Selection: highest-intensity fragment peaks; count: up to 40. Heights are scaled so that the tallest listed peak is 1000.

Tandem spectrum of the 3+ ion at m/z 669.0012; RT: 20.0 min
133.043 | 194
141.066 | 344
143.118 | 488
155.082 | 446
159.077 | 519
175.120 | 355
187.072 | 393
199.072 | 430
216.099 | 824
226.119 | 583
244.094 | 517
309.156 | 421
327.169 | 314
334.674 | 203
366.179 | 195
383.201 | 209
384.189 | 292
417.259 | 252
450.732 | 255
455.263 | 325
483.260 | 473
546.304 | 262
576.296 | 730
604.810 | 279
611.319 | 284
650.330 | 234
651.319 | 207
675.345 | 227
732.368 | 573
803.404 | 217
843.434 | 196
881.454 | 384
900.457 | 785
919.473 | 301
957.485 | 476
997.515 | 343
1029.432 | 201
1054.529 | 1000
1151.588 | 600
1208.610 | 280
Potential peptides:
1) GEPGATGVQGPPGPAGEEGK(cam)R (70%)
Assigned peaks:
133.043 | 194 ?
141.066 | 344 ?
143.118 | 488 ?
155.082 | 446 internal-PG
159.077 | 519 a2
175.120 | 355 y1
187.072 | 393 b2
199.072 | 430 ?
216.099 | 824 ?
226.119 | 583 internal-PGA
244.094 | 517 ?
309.156 | 421 internal-GPPG
327.169 | 314 internal-PGAT
334.674 | 203 ?
366.179 | 195 ?
383.201 | 209 ?
384.189 | 292 internal-PGATG
417.259 | 252 y3
450.732 | 255 y8^2
455.263 | 325 ?
483.260 | 473 internal-PGATGV
546.304 | 262 y4
576.296 | 730 y11^2
604.810 | 279 y12^2
611.319 | 284 ?
650.330 | 234 ?
651.319 | 207 b8-H2O
675.345 | 227 y5
732.368 | 573 y6
803.404 | 217 y7
843.434 | 196 ?
881.454 | 384 ?
900.457 | 785 y8
919.473 | 301 ?
957.485 | 476 y9
997.515 | 343 ?
1029.432 | 201 ?
1054.529 | 1000 y10
1151.588 | 600 y11
1208.610 | 280 y12

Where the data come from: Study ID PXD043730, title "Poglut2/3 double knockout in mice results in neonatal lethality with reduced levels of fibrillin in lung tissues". The sample was taken from Mus musculus. Digestion protease: trypsin. Data were collected with HCD fragmentation on Q Exactive.